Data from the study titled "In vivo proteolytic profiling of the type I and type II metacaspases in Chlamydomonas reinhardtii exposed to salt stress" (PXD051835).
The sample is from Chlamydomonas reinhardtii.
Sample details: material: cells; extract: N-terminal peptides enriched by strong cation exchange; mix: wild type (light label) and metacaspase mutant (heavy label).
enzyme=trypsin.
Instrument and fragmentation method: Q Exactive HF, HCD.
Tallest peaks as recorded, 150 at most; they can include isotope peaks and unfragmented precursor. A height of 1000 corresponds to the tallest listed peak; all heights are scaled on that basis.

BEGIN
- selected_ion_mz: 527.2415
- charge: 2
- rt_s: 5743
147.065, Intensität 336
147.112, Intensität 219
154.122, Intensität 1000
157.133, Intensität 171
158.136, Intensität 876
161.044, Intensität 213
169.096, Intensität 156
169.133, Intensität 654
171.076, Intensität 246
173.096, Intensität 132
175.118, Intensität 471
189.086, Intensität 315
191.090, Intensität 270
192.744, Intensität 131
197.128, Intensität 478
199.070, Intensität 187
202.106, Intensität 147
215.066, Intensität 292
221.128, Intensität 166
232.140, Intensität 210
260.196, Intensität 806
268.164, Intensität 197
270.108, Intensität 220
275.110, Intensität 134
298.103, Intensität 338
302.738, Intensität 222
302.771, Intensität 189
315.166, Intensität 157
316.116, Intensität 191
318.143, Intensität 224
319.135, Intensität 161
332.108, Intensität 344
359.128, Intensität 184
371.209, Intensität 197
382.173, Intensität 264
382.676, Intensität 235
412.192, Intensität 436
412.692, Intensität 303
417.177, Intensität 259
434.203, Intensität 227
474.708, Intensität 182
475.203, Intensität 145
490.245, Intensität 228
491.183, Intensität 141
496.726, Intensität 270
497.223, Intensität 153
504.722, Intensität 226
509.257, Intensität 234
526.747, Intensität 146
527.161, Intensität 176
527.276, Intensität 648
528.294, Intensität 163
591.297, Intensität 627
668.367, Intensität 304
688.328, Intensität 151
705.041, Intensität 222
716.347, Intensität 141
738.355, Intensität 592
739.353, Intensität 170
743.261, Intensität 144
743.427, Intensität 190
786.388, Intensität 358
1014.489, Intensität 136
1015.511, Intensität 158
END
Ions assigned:
y1 +K: 147.112
y2 +L: 260.196
y4 +DD: 490.245
y5 +T: 591.297
y6 +F: 738.355
b2 +(ac)-GD: 215.066
b3 +T: 316.116
b3-H2O: 298.103
int(TDD): 332.108
y6 M+1: 739.353
Potential peptides:
* (ac)-GDTFTDDLK, probability 99%
Elemental formula: C45H68N10O19; Monoisotopic mass: 1052.4662 Da; Share of listed intensity explained: 21%; Bond coverage: 6 of 8; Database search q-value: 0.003; From protein: Lupus La protein (CHLRE_17g724200v5, A0A2K3CQH8); Protein positions: 2-10; Taxon: Chlamydomonas reinhardtii